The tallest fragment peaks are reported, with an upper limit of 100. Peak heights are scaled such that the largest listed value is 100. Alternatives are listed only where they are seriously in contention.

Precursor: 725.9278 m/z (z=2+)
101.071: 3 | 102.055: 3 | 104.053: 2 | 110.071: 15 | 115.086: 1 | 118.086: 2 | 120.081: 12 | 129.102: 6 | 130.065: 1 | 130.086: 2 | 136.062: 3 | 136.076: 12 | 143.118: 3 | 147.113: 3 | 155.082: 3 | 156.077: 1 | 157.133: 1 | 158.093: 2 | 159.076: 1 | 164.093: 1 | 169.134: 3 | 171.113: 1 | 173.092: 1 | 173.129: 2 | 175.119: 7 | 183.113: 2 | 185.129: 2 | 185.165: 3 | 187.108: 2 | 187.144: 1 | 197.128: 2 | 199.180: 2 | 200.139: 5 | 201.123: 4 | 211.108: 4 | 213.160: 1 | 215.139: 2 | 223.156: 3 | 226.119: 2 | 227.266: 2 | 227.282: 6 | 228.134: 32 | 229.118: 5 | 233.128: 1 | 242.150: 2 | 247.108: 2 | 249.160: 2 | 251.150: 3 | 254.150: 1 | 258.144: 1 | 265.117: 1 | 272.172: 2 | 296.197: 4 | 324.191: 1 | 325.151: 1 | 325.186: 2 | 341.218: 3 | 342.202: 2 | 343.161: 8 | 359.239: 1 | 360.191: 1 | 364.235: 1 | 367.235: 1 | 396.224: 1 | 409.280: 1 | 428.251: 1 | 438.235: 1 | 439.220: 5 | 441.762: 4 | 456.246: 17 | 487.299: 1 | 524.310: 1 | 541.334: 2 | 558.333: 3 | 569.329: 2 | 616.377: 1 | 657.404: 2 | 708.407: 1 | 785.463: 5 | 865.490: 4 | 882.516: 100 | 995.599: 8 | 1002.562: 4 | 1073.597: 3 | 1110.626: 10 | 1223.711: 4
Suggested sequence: INLDIPGAVAQALR, fairly high, 90%
Error: +7.4 ppm
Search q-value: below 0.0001
Observed mass: 1449.841 Da
Annotation: 175.119 = y1+; 359.239 = y3+; 487.299 = y4+; 558.333 = y5+; 657.404 = y6+; 785.463 = y8+; 882.516 = y9+; 441.762 = y9++; 995.599 = y10+; 1110.626 = y11+; 1223.711 = y12+; 228.134 = b2+; 341.218 = b3+; 456.246 = b4+; 569.329 = b5+; 158.093 = y1-NH3+; 865.490 = y9-NH3+; 211.108 = b2-NH3+; 324.191 = b3-NH3+; 438.235 = b4-H2O+; 439.220 = b4-NH3+; 200.139 = a2+; 428.251 = a4+; 541.334 = a5+; 143.118 = int. AV-CO; 155.082 = int. PG; 157.133 = int. AL-CO; 171.113 = int. AV; 185.129 = int. AL; 201.123 = int. LD-CO; 226.119 = int. PGA; 229.118 = int. LD; 242.150 = int. AVA; 325.186 = int. PGAV; 342.202 = int. LDI; 343.161 = int. NLD; 396.224 = int. PGAVA; 101.071 = imm(Q)

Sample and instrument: The digest was prepared with trypsin. Fragmented using HCD.